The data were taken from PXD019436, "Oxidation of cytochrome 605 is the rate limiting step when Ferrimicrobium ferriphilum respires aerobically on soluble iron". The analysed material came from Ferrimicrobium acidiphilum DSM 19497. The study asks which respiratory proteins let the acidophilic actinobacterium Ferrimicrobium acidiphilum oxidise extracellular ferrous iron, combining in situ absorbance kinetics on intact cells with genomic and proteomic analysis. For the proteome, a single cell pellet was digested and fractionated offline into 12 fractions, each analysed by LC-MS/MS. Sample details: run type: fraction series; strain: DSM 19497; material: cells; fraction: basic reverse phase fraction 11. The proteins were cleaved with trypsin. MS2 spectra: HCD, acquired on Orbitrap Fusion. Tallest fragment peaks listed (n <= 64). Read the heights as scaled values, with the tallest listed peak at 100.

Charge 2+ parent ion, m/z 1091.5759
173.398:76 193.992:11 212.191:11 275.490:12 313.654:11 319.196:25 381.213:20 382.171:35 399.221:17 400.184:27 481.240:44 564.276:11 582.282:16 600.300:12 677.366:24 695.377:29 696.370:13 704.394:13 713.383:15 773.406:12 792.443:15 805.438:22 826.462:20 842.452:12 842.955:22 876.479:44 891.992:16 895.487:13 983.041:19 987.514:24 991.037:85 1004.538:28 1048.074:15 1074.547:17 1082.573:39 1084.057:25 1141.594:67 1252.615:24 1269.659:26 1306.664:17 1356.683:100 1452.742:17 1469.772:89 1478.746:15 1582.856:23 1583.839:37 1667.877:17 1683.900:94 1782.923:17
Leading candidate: SNPTVTILSQHQATNGTLTAK - 99%
PTMs: none
Elemental formula: C92H156N28O33
Calculated monoisotopic mass: 2181.1390 Da
Intensity explained: 76%
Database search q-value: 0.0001
Protein match: Bacterial membrane protein YfhO (FEAC_03120, A0A0D8FXK0)
Residues whose order the peaks leave open: P3-T4, N15-L18, T19-K21
Identified fragments: 319.20 -> y3, 382.17 -> b4-H2O, 399.22 -> PTVT internal, 400.18 -> b4, 481.24 -> b5-H2O, 582.28 -> b6-H2O, 600.30 -> b6, 695.38 -> b7-H2O, 696.37 -> b7-NH3, 704.39 -> y7, 713.38 -> b7, 805.44 -> y8, 826.46 -> b8, 842.45 -> y16++, 842.96 -> y16++ isotope, 876.48 -> y9, 891.99 -> y17++, 895.49 -> b9-H2O, 987.51 -> y10-NH3, 991.04 -> y19++, 1004.54 -> y10, 1048.07 -> y20++, 1082.57 -> prec-H2O++, 1141.59 -> y11, 1252.62 -> y12-NH3, 1269.66 -> y12, 1306.66 -> b12, 1356.68 -> y13, 1452.74 -> y14-NH3, 1469.77 -> y14, 1478.75 -> b14, 1582.86 -> y15, 1683.90 -> y16